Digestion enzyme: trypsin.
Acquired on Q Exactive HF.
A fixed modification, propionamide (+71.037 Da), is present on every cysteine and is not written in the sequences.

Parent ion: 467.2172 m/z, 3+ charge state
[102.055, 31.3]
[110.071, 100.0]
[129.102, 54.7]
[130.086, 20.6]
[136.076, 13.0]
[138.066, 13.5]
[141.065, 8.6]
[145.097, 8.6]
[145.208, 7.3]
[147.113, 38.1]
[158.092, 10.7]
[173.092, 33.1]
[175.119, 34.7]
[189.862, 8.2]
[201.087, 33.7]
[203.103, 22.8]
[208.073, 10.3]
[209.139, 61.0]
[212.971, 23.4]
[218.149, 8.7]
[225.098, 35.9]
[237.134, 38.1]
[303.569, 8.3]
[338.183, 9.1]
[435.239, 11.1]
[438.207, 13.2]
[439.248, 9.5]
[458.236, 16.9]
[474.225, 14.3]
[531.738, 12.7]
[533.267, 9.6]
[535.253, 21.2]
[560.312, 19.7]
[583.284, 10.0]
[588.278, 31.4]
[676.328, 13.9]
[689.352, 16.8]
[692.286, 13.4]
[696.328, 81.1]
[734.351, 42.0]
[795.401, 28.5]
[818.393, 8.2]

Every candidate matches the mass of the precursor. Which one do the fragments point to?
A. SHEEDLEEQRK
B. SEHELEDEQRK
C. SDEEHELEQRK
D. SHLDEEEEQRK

D

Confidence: high, 90%
Assigned peaks: imm H = 110.07, y_1-H2O = 129.10, y_1 = 147.11, b_2 = 225.10, y_9++ = 588.28, imm E = 102.06, y_1-NH3 = 130.09, y_4 = 560.31, y_5 = 689.35, y_7++ = 474.23, y_10+++ = 438.21, y_8++ = 531.74, b_3 = 338.18, y_6 = 818.39